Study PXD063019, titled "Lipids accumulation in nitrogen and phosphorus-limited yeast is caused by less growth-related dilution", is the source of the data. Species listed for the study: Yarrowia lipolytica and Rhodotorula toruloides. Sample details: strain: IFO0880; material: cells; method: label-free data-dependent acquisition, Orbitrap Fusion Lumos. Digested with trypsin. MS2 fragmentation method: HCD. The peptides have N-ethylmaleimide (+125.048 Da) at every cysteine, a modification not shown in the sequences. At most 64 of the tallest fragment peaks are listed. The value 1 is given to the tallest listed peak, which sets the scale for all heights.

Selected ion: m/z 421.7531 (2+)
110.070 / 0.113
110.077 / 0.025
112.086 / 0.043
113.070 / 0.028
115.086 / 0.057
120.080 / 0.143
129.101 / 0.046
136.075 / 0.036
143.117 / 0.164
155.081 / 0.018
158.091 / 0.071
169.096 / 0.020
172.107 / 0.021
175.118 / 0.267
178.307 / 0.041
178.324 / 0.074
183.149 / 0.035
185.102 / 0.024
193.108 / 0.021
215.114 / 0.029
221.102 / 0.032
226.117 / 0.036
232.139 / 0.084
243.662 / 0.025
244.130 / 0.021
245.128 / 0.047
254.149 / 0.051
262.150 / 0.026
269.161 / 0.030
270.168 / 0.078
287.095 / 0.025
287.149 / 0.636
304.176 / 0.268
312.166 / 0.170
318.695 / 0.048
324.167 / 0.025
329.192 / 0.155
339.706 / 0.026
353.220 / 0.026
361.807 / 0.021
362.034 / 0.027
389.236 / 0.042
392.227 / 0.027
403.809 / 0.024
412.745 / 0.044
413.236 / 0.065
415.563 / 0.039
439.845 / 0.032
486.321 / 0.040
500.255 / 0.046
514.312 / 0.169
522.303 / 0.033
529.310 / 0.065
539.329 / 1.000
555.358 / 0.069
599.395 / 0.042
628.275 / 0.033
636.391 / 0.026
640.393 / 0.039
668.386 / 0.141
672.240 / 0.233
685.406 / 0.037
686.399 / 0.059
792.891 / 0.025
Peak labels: 112.086 Imm-R-NH3 | 120.080 Imm-F | 155.081 internal-PG | 158.091 y1-NH3 | 175.118 y1 | 215.114 y2-NH3 | 232.139 y2 | 270.168 y5++ | 287.149 b2-NH3 | 304.176 b2 | 312.166 y3-NH3 | 329.192 y3 | 339.706 y6-NH3++ | 412.745 precursor-H2O++ | 413.236 precursor-NH3++ | 514.312 b4 | 522.303 y5-NH3 | 539.329 y5 | 640.393 a6 | 668.386 b6
Interpretation: FRPLPGR (70%)